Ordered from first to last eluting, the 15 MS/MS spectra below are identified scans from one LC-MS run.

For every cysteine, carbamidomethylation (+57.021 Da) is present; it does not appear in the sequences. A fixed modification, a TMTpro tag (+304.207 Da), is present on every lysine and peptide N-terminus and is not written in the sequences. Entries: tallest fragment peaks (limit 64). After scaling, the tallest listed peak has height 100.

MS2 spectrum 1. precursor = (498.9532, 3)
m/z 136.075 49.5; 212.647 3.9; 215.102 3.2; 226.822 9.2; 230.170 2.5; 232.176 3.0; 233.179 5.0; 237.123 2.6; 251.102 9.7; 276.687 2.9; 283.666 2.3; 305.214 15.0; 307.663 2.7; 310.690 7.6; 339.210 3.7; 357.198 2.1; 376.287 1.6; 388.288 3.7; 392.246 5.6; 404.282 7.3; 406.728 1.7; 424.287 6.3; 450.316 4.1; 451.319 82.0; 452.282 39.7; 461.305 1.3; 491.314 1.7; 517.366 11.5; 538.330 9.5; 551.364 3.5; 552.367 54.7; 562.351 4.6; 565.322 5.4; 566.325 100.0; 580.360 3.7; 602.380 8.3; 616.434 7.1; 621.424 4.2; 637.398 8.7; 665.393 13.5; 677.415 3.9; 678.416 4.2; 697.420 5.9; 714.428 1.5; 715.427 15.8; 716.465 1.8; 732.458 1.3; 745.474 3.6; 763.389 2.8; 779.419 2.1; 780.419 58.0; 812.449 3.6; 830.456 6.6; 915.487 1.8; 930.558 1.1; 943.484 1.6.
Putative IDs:
  FNVDYTK [99%]
Calculated mass: 1493.8375 Da
Precursor mass error: +0.2 ppm
Bonds covered: 6 of 6
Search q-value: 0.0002
Assigned peaks:
451.319 y1
552.367 y2
276.687 y2++
715.427 y3
830.456 y4
452.282 b1
566.325 b2
665.393 b3
780.419 b4
943.484 b5
697.420 y3-H2O
812.449 y4-H2O
406.728 y4-H2O++
763.389 b4-NH3
424.287 a1
538.330 a2
637.398 a3
915.487 a5
215.102 internal VD
136.075 immonium Y
305.214 whole tag

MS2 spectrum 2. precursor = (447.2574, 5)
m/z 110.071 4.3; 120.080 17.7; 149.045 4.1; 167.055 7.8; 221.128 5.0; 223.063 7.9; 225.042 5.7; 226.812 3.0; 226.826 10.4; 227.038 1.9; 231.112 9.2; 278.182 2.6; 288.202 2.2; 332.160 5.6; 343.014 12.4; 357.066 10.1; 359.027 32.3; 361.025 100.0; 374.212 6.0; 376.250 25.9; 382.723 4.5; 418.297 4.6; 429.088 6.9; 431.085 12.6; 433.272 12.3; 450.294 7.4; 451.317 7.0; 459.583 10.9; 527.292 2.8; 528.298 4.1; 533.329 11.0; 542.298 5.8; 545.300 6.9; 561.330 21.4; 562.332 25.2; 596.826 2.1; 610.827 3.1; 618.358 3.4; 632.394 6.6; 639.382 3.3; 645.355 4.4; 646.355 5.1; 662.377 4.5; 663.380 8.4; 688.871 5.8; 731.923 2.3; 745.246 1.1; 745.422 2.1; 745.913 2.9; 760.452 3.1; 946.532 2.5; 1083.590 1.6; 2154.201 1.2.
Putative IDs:
  IHLYDHHVGLVVEQLR [90%]
Calculated mass: 2231.2500 Da
Precursor mass error: +0.3 ppm
Bonds covered: 8 of 15
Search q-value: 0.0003
Assigned peaks:
288.202 y2
545.300 y4
418.297 b1
278.182 b2++
946.532 b5
1083.590 b6
542.298 b6++
610.827 b7++
688.871 b9++
459.583 b9+++
527.292 y4-H2O
110.071 immonium H

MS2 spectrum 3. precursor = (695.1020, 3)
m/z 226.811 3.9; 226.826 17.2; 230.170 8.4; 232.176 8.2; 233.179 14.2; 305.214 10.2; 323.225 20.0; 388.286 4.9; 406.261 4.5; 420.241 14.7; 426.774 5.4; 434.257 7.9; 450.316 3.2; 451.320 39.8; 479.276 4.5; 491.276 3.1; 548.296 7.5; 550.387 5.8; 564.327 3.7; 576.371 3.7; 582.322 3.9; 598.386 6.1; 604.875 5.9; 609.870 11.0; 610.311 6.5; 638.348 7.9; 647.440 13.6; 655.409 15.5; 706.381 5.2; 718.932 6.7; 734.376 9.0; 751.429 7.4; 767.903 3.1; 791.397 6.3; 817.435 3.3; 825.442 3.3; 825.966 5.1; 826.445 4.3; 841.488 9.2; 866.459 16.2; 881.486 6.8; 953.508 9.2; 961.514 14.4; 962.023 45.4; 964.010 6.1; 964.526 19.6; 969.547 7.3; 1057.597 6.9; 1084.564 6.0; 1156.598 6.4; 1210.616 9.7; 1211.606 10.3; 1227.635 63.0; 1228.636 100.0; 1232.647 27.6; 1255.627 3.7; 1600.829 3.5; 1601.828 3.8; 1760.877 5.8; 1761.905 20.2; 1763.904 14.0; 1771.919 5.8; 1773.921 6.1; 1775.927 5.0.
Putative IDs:
  KDISVGIDPVK [90%]
Calculated mass: 2082.2870 Da
Precursor mass error: -1.4 ppm
Bonds covered: 6 of 10
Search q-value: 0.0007
Assigned peaks:
451.320 y1
550.387 y2
647.440 y3
426.774 b2++
576.371 b5++
604.875 b6++
718.932 b8++
305.214 whole tag

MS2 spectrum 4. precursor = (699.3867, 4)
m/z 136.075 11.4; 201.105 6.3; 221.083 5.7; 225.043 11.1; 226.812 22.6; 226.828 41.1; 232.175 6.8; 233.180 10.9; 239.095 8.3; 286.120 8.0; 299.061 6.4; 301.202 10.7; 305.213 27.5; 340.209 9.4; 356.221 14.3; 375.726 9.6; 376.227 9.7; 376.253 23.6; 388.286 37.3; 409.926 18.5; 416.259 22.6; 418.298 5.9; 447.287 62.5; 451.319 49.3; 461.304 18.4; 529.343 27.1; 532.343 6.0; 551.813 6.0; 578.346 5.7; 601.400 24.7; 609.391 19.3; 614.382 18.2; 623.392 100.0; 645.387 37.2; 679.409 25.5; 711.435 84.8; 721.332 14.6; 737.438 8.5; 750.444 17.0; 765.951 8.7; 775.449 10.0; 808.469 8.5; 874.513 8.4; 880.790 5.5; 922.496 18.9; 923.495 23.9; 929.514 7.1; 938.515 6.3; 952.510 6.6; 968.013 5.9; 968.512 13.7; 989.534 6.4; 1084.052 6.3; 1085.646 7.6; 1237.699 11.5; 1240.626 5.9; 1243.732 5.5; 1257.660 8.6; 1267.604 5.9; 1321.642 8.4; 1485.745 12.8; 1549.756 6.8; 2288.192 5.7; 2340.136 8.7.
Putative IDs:
  AAPTPAKPMGPNDYM(ox)VIGLAR [99%]
Calculated mass: 2793.5167 Da
Precursor mass error: +0.4 ppm
Bonds covered: 11 of 20
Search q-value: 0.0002
Assigned peaks:
416.259 y4
529.343 y5
775.449 y7
938.515 y8
1321.642 y12
1549.756 y14
376.253 b1
447.287 b2
645.387 b4
623.392 b7++
737.438 b9++
765.951 b10++
1084.052 b15++
874.513 y8-CH4SO
989.534 y9-CH4SO
1257.660 y12-CH4SO
1485.745 y14-CH4SO
614.382 b7-H2O++
286.120 internal PMG
601.400 internal PAK
136.075 immonium Y
305.213 whole tag
Probably co-isolated: GVFAAGDCTTVPYK [z=3] - y1 451.319, b2 461.304, b4 679.409, y3 711.435, b5 750.444, b7 922.496

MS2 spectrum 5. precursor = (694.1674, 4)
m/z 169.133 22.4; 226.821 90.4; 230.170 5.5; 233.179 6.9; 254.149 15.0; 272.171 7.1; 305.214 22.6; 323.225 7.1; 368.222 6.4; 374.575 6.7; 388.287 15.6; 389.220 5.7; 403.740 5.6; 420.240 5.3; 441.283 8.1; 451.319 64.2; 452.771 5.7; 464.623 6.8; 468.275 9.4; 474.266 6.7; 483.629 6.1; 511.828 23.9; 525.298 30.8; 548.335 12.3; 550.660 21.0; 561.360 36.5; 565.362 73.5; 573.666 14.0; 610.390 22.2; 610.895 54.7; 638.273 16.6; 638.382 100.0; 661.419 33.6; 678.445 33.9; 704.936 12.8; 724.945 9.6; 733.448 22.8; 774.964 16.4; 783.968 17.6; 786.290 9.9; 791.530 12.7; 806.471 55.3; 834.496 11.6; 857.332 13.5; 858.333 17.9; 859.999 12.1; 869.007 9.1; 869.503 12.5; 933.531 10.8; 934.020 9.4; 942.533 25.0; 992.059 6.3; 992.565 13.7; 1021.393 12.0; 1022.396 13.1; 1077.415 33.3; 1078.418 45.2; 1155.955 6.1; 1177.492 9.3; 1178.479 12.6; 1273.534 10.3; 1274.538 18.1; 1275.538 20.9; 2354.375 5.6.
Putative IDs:
  DKAVVVTSGTTSEVLLNK [99%]
Calculated mass: 2772.6418 Da
Precursor mass error: -0.5 ppm
Bonds covered: 14 of 17
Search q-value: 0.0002
Assigned peaks:
451.319 y1
565.362 y2
678.445 y3
791.530 y4
420.240 b1
511.828 b4++
561.360 b5++
610.895 b6++
661.419 b7++
704.936 b8++
733.448 b9++
783.968 b10++
834.496 b11++
942.533 b13++
992.059 b14++
548.335 y2-NH3
774.964 b10-H2O++
869.007 b12-H2O++
869.503 b12-NH3++
933.531 b13-H2O++
934.020 b13-NH3++
305.214 whole tag
992.565 b14++ 13C

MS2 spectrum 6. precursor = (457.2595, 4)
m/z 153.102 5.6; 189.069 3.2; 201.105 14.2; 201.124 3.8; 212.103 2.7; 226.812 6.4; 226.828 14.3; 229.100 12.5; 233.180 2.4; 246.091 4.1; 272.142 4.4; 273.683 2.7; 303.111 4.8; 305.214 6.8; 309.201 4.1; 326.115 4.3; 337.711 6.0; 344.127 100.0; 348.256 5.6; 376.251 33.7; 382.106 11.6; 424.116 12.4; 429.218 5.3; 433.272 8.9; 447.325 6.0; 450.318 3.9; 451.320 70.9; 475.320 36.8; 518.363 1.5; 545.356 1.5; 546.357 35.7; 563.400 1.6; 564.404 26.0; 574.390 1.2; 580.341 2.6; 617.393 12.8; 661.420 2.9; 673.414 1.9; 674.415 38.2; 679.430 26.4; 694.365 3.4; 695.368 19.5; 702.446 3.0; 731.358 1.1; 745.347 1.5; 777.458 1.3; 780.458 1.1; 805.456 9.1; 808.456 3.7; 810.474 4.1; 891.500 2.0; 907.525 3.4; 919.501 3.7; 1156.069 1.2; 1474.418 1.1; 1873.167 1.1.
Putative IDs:
  AVAAGMNPMDLK [99%]
Calculated mass: 1825.0087 Da
Precursor mass error: +0.1 ppm
Bonds covered: 11 of 11
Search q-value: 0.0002
Assigned peaks:
451.320 y1
564.404 y2
679.430 y3
810.474 y4
907.525 y5
376.251 b1
475.320 b2
546.357 b3
617.393 b4
674.415 b5
805.456 b6
919.501 b7
661.420 y3-H2O
348.256 a1
447.325 a2
518.363 a3
777.458 a6
891.500 a7
189.069 internal GM
201.105 internal PM-CO
212.103 internal NP
229.100 internal PM
246.091 internal MN
303.111 internal GMN
344.127 internal PMD
305.214 whole tag

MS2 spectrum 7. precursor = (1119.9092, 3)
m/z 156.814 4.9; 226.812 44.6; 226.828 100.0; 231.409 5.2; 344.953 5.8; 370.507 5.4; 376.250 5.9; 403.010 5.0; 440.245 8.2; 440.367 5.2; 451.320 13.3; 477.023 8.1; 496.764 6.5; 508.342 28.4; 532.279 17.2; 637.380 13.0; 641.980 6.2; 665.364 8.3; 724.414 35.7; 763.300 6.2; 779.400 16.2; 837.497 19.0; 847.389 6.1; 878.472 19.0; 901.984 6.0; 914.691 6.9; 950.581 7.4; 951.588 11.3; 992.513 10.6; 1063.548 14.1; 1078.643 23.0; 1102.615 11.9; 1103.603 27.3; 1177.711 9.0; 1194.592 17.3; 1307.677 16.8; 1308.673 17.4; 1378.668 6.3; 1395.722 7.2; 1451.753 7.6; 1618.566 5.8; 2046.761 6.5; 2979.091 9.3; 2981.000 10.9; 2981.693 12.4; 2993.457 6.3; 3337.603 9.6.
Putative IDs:
  ATGMNVNAMLSGPM(ox)GGDQQVGALISEGK [99%]
Calculated mass: 3356.7024 Da
Precursor mass error: +1.0 ppm
Bonds covered: 16 of 27
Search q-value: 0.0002
Assigned peaks:
451.320 y1
508.342 y2
637.380 y3
724.414 y4
837.497 y5
950.581 y6
1078.643 y8
1177.711 y9
376.250 b1
665.364 b4
779.400 b5
878.472 b6
992.513 b7
1063.548 b8
1194.592 b9
1307.677 b10
1308.673 b10 13C

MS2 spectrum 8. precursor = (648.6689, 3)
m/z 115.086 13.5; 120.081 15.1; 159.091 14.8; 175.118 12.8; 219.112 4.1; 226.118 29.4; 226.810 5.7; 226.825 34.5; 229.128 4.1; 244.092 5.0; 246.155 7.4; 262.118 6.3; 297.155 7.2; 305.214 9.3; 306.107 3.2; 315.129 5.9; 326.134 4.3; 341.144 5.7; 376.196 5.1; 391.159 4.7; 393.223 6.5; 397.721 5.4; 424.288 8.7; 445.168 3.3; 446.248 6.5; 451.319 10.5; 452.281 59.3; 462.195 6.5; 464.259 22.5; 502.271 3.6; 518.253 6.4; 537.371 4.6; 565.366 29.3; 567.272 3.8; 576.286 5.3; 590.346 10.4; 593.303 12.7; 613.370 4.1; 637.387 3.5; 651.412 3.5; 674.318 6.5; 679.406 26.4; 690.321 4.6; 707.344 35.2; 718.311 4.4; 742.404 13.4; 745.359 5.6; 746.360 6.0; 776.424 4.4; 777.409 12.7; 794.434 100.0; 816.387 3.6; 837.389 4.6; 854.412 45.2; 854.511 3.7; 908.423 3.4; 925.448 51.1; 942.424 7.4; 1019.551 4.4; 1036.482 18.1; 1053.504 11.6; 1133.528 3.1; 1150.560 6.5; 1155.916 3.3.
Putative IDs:
  FLNDPQAFNEAFAR [99%]
Calculated mass: 1942.9862 Da
Precursor mass error: -0.7 ppm
Bonds covered: 13 of 13
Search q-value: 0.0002
Assigned peaks:
175.118 y1
246.155 y2
393.223 y3
464.259 y4
593.303 y5
297.155 y5++
707.344 y6
854.412 y7
925.448 y8
1053.504 y9
1150.560 y10
690.321 y12++
452.281 b1
565.366 b2
679.406 b3
794.434 b4
1019.551 b6
229.128 y2-NH3
376.196 y3-NH3
446.248 y4-H2O
837.389 y7-NH3
908.423 y8-NH3
1036.482 y9-NH3
518.253 y9-H2O++
1133.528 y10-NH3
567.272 y10-NH3++
776.424 b4-H2O
777.409 b4-NH3
424.288 a1
537.371 a2
651.412 a3
219.112 internal AF
226.118 internal PQ
244.092 internal NE
262.118 internal FN
315.129 internal NEA
341.144 internal DPQ
391.159 internal FNE
462.195 internal AFNE
120.081 immonium F
305.214 whole tag

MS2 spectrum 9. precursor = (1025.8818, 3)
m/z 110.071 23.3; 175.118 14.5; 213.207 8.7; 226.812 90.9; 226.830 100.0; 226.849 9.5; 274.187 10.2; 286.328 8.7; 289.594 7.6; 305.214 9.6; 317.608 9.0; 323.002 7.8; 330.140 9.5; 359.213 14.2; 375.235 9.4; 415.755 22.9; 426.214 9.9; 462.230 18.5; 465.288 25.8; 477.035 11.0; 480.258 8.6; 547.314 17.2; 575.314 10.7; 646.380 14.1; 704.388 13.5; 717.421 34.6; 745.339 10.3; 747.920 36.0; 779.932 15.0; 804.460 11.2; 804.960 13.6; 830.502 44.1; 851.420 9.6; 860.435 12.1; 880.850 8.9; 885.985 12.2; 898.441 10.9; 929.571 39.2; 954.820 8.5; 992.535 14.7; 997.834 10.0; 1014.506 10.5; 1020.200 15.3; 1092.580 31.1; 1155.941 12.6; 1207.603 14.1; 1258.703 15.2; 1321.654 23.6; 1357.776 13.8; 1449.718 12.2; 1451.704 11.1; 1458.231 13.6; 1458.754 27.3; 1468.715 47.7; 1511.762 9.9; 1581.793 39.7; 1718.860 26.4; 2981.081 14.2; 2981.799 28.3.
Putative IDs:
  NQVALVSQNVHLFNDTVANNIAYAR [99%]
Calculated mass: 3074.6222 Da
Precursor mass error: +0.4 ppm
Bonds covered: 14 of 24
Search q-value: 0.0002
Assigned peaks:
175.118 y1
480.258 y4
1092.580 y10
1207.603 y11
1321.654 y12
1468.715 y13
1581.793 y14
1718.860 y15
547.314 b2
646.380 b3
717.421 b4
830.502 b5
929.571 b6
1258.703 b9
1357.776 b10
747.920 b11++
804.460 b12++
992.535 b15++
1451.704 y13-NH3
851.420 y15-NH3++
1020.200 precursor-NH3+++
330.140 internal SQN
462.230 internal NIAY
110.071 immonium H
305.214 whole tag
804.960 b12++ 13C

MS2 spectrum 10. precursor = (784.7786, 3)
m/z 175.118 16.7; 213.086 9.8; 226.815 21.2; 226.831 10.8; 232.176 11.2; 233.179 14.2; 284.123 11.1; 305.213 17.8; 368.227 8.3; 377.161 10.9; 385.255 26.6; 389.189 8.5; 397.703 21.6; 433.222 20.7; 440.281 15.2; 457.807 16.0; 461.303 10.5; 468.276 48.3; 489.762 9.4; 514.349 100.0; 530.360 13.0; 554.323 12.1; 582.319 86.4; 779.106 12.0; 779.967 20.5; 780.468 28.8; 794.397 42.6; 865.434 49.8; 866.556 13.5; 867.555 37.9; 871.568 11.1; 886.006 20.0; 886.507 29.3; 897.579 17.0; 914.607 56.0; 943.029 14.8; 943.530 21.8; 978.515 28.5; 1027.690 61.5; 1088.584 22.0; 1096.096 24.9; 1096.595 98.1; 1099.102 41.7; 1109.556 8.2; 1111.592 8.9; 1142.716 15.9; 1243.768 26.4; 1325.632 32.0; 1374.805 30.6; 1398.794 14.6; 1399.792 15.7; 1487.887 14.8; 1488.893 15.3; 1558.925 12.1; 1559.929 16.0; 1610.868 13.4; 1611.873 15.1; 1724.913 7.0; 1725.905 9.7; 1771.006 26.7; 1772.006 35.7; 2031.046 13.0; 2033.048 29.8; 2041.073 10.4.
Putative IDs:
  YNPDALMTDLPKPLR [99%]
Calculated mass: 2351.3168 Da
Precursor mass error: -1.2 ppm
Bonds covered: 11 of 14
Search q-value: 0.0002
Assigned peaks:
175.118 y1
385.255 y3
914.607 y5
457.807 y5++
1027.690 y6
514.349 y6++
1142.716 y7
1243.768 y8
1374.805 y9
1487.887 y10
1558.925 y11
779.967 y11++
1771.006 y13
886.006 y13++
943.029 y14++
468.276 b1
582.319 b2
794.397 b4
865.434 b5
978.515 b6
1109.556 b7
1325.632 b9
368.227 y3-NH3
897.579 y5-NH3
440.281 a1
554.323 a2
779.106 precursor-NH3+++
213.086 internal PD
284.123 internal PDA
530.360 internal PK
305.213 whole tag
780.468 y11++ 13C
886.507 y13++ 13C
943.530 y14++ 13C
1488.893 y10 13C
1559.929 y11 13C
1772.006 y13 13C

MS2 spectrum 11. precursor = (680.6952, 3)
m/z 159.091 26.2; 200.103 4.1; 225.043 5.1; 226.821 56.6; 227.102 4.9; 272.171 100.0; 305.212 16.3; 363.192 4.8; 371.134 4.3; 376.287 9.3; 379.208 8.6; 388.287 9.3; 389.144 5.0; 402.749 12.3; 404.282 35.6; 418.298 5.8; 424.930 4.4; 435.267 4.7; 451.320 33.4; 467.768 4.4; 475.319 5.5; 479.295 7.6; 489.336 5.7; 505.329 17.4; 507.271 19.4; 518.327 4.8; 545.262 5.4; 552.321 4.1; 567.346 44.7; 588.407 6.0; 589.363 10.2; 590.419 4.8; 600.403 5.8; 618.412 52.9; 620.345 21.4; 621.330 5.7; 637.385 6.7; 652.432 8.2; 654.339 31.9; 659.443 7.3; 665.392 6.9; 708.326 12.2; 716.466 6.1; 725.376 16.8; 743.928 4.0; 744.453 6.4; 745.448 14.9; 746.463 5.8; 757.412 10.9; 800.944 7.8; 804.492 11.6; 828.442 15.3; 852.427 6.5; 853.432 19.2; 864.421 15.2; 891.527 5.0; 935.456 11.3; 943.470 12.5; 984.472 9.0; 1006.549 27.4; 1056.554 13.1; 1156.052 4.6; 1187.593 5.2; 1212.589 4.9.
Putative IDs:
  VTIWSDVAGVYSADPR [99%]
Calculated mass: 2039.0648 Da
Precursor mass error: -0.5 ppm
Bonds covered: 11 of 15
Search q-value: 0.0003
Assigned peaks:
272.171 y2
545.262 y5
708.326 y6
864.421 y8
935.456 y9
404.282 b1
505.329 b2
618.412 b3
804.492 b4
891.527 b5
1006.549 b6
600.403 b3-H2O
376.287 a1
590.419 a3
371.134 internal WSD-H2O
389.144 internal WSD
159.091 immonium W
305.212 whole tag
Probably co-isolated: SDFAQMLDAHANFLR [z=3] - y3 435.267, b2 507.271, y5 620.345, b3 654.339, b4 725.376, y6 757.412, y7 828.442, b5 853.432, y8 943.470, b6 984.472, y9 1056.554, y10 1187.593, b8 1212.589

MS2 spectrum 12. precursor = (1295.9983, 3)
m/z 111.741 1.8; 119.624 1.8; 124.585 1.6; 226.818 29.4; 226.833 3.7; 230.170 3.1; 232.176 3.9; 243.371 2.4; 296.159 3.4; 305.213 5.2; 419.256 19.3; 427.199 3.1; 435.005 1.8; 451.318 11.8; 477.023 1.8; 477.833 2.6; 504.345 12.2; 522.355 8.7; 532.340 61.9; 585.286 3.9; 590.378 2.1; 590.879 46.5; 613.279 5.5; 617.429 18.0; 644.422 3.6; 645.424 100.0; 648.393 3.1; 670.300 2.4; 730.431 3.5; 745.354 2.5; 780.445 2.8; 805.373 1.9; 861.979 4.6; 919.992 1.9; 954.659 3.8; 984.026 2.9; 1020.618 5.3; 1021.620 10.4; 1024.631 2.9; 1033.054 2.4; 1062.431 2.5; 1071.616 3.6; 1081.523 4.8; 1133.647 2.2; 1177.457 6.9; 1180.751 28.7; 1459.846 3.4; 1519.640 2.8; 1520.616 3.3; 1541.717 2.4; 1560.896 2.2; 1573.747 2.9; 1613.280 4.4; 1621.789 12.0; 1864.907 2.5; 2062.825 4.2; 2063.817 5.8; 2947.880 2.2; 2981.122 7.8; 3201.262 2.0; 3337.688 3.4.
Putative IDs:
  NLIPPTMWGYNDDVQDYTYDPEKAK [99%]
Calculated mass: 3884.9753 Da
Precursor mass error: -0.6 ppm
Bonds covered: 12 of 24
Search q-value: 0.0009
Assigned peaks:
451.318 y1
522.355 y2
954.659 y3
477.833 y3++
1180.751 y5
590.879 y5++
648.393 y6++
780.445 y8++
861.979 y9++
1033.054 y12++
419.256 b1
532.340 b2
645.424 b3
1071.616 b7
504.345 a2
617.429 a3
296.159 internal PPT
427.199 internal PPTM
613.279 internal PPTMW
670.300 internal PPTMWG
305.213 whole tag

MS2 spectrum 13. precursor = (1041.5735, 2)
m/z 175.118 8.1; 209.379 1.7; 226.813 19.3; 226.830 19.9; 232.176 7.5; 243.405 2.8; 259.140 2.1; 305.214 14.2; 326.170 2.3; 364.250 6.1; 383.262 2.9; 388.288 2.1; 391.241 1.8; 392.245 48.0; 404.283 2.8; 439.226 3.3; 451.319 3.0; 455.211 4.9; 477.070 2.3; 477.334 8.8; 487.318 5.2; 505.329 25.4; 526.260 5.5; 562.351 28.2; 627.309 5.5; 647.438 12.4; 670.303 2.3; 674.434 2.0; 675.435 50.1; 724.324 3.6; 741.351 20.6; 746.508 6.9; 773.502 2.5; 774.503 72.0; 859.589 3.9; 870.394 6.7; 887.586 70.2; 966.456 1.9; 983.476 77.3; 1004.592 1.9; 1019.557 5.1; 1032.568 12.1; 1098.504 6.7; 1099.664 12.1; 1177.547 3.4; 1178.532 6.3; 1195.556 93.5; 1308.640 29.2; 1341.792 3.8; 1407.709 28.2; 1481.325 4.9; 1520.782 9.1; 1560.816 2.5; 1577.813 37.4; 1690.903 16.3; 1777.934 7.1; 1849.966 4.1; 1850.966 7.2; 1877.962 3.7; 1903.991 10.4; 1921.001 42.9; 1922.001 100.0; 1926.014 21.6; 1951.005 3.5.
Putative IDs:
  SIGLVIPDLENTSYTR [99%]
Calculated mass: 2081.1329 Da
Precursor mass error: -0.2 ppm
Bonds covered: 14 of 15
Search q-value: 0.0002
Assigned peaks:
175.118 y1
439.226 y3
526.260 y4
627.309 y5
741.351 y6
870.394 y7
983.476 y8
1098.504 y9
1195.556 y10
1308.640 y11
1407.709 y12
1520.782 y13
1577.813 y14
1690.903 y15
392.245 b1
505.329 b2
562.351 b3
675.435 b4
774.503 b5
887.586 b6
1099.664 b8
1341.792 b10
259.140 y2-NH3
724.324 y6-NH3
966.456 y8-NH3
1177.547 y10-H2O
1178.532 y10-NH3
487.318 b2-H2O
364.250 a1
477.334 a2
647.438 a4
746.508 a5
859.589 a6
1032.568 precursor-H2O++
326.170 internal IPD
383.262 internal IGLV
455.211 internal PDLE
670.303 internal PDLENT
305.214 whole tag

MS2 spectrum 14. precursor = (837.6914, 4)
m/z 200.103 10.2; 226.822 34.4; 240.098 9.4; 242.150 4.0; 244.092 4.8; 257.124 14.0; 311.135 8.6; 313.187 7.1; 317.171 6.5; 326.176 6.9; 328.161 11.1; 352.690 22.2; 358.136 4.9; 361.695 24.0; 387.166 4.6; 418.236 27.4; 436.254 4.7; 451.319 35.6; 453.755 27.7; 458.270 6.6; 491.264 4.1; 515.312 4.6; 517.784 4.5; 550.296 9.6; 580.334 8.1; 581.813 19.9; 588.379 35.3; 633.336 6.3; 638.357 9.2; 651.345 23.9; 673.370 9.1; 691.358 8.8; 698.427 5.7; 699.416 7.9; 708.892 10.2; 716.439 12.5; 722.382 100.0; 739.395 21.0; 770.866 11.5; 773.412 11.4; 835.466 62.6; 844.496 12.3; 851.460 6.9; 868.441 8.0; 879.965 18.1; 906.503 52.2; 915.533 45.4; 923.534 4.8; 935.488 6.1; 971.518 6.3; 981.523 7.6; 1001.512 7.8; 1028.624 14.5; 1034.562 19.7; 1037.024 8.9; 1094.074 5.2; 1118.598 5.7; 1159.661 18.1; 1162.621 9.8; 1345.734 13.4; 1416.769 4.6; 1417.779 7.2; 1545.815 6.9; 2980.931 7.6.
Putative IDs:
  MNTALAQQIANEGGVEAWMIAQQHK [99%]
Calculated mass: 3346.7411 Da
Precursor mass error: -1.4 ppm
Bonds covered: 22 of 24
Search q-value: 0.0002
Assigned peaks:
451.319 y1
588.379 y2
716.439 y3
844.496 y4
915.533 y5
458.270 y5++
1028.624 y6
1159.661 y7
580.334 y7++
1345.734 y8
673.370 y8++
1416.769 y9
708.892 y9++
1545.815 y10
773.412 y10++
851.460 y12++
879.965 y13++
1001.512 y15++
1037.024 y16++
436.254 b1
550.296 b2
651.345 b3
722.382 b4
835.466 b5
906.503 b6
1034.562 b7
1162.621 b8
698.427 y3-H2O
699.416 y3-NH3
935.488 y14-H2O++
633.336 b3-H2O
200.103 internal AQ
242.150 internal QI
244.092 internal NE
257.124 internal QQ
313.187 internal LAQ
328.161 internal AQQ
358.136 internal NEGG
387.166 internal EAW
1417.779 y9 13C

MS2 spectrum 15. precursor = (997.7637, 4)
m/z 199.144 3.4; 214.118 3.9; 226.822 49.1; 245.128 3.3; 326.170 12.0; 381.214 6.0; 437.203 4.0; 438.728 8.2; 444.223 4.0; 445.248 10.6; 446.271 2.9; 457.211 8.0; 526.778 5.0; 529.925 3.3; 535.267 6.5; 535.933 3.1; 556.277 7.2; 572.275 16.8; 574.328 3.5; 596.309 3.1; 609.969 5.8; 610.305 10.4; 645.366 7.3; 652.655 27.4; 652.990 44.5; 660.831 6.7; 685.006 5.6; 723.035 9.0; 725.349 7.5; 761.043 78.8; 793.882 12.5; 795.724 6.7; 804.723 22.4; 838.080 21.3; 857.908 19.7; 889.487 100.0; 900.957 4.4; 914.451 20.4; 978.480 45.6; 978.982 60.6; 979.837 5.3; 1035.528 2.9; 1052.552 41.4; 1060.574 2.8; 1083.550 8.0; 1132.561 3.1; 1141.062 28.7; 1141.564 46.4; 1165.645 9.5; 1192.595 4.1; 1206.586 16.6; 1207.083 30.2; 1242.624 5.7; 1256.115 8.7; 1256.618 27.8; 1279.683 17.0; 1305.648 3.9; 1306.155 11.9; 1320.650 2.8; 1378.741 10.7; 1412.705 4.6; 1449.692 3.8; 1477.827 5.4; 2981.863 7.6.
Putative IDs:
  RGQDDAIMEEHQIQPIDMVVVNLYPFAQTVAR [99%]
Calculated mass: 3987.0307 Da
Precursor mass error: -1.3 ppm
Bonds covered: 22 of 31
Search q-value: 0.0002
Assigned peaks:
446.271 y4
574.328 y5
645.366 y6
889.487 y8
445.248 y8++
1052.552 y9
526.778 y9++
1279.683 y11
1378.741 y12
381.214 b4++
438.728 b5++
1060.574 b7
596.309 b8++
1320.650 b9
660.831 b9++
1449.692 b10
725.349 b10++
793.882 b11++
857.908 b12++
572.275 b12+++
914.451 b13++
609.969 b13+++
978.480 b14++
652.655 b14+++
685.006 b15+++
1083.550 b16++
1141.062 b17++
761.043 b17+++
1206.586 b18++
804.723 b18+++
1256.115 b19++
1305.648 b20++
1035.528 y9-NH3
199.144 internal VV
214.118 internal VN
245.128 internal PF
326.170 internal PID
444.223 internal PFAQ
457.211 internal PIDM
556.277 internal PIDMV
610.305 b13+++ 13C
652.990 b14+++ 13C
978.982 b14++ 13C
1141.564 b17++ 13C
1207.083 b18++ 13C
1306.155 b20++ 13C

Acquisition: The digesting enzyme was trypsin. The spectra were recorded on Orbitrap Fusion Lumos.